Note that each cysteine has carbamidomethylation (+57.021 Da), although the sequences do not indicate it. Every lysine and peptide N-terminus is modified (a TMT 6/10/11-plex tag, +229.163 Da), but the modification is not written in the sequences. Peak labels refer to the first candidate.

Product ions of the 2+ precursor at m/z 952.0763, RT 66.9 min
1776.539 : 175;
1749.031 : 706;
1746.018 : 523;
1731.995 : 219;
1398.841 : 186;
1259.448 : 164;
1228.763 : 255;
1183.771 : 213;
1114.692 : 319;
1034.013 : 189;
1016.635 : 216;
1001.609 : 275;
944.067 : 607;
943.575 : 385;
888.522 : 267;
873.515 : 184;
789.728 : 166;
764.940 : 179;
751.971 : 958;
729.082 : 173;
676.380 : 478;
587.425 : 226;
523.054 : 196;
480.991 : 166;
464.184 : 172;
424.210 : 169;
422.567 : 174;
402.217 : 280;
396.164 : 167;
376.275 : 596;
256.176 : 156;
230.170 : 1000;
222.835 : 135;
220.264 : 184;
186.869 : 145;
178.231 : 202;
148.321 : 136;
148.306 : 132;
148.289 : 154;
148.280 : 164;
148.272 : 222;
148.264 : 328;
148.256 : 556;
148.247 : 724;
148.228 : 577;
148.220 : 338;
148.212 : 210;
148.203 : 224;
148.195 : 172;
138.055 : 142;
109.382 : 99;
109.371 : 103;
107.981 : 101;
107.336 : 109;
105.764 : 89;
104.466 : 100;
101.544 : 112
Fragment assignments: 376.275 [y1 +K] | 676.380 [y4 +GNE] | 402.217 [b2 +GD] | 888.522 [b4 +KE] | 1001.609 [b5 +L] | 1114.692 [b6 +L] | 1398.841 [b9 +IGN] | 943.575 [prec-NH3^2+] | 230.170 [whole tag]
Candidate: GDKELLIGNEK
Probability correct: 99%
Formula: C76[13C]12H150N17[15N]3O25 | Theoretical neutral mass: 1902.1395 Da | Precursor error: -0.7 ppm | Source protein: Fibrinogen alpha chain (FGA, A0ABI7Z0H7) | Residues: 482-492 | Measured neutral mass: 1902.138 Da

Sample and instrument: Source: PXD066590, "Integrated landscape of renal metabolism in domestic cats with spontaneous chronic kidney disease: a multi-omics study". Organism of origin: Felis catus. Experimental condition: material: kidney cortex. Enzyme: trypsin. The spectra were recorded on Orbitrap Fusion Lumos.